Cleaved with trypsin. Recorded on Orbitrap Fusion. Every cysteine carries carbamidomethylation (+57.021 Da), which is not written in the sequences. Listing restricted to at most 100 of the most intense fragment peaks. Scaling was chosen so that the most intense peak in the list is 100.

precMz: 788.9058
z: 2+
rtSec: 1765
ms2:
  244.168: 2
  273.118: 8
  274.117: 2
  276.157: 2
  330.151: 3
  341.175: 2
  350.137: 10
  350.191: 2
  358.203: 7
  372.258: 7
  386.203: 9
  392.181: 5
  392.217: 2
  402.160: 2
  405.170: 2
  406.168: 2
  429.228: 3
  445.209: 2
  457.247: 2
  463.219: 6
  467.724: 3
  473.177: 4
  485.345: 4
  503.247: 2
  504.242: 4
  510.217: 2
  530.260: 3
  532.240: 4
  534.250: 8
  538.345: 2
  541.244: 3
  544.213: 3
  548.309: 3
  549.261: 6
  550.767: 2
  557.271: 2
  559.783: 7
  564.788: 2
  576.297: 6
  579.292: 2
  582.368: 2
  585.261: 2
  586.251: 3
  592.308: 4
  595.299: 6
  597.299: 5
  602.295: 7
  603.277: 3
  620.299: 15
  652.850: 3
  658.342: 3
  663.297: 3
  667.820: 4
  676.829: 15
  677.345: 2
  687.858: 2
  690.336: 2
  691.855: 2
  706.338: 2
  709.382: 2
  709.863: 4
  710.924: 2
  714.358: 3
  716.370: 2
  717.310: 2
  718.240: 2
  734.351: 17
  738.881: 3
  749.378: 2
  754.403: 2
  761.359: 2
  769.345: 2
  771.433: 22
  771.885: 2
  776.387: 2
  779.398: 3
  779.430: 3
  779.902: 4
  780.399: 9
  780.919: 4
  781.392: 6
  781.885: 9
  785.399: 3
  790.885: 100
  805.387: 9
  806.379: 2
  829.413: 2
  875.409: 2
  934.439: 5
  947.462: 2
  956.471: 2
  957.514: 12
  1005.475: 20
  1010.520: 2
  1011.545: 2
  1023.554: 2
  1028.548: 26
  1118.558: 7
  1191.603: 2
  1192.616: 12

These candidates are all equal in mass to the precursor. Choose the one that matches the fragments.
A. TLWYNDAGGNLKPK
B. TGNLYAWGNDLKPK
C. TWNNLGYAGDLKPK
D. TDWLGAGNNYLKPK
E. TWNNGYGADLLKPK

B - TGNLYAWGNDLKPK.

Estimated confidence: confident
Ions assigned:
1028.548 → y9
771.433 → y7
620.299 → b6
957.514 → y8
780.399 → prec-NH3^2
386.203 → b4
273.118 → b3
372.258 → y3
602.295 → b6-H2O
549.261 → b5
709.863 → y12^2
592.308 → a6
532.240 → b5-NH3
779.902 → prec-H2O^2
485.345 → y4
473.177 → internal WGND
652.850 → y11^2
603.277 → b6-NH3
244.168 → y2
754.403 → y7-NH3
1010.520 → y9-H2O
582.368 → y5-H2O
806.379 → b7
1191.603 → y10